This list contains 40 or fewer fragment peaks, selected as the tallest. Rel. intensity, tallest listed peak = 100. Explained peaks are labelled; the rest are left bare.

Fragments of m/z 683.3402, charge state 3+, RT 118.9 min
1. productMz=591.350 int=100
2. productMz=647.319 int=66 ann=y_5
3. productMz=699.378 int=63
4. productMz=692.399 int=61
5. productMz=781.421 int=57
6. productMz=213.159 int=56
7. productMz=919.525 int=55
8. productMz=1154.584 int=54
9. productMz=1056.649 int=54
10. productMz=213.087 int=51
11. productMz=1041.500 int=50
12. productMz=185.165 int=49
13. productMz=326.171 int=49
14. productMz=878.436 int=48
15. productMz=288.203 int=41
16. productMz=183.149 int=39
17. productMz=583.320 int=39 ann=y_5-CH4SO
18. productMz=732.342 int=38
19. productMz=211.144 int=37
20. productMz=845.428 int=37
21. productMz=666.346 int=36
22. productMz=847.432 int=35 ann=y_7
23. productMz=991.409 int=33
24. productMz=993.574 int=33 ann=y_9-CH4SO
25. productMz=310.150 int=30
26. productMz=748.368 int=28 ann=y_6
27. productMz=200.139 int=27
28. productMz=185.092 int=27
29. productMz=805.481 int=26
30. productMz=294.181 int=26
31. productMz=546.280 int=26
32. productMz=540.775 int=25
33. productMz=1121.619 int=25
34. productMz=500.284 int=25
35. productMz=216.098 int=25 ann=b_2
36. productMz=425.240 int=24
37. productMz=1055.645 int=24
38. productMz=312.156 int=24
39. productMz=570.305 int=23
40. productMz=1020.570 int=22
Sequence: NTGGMGAYAPAPLVTPEVM[+15.9949]R (confidence 60%)
Apparently also in the isolation window: KNQPDVVM[+15.9949]TTNITPSIFK/3 at m/z 683.69, with y_2 294.18, y_5 591.35, y_6 692.40, b_7 781.42, y_7 805.48, y_8 919.53, y_9 1020.57, y_10 1121.62

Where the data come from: Sample species: Chlorobaculum tepidum TLS. The sample: material: whole cell lysate; time: 40 hours post incubation. Protease for the digest: trypsin. The peptide ions were fragmented by HCD.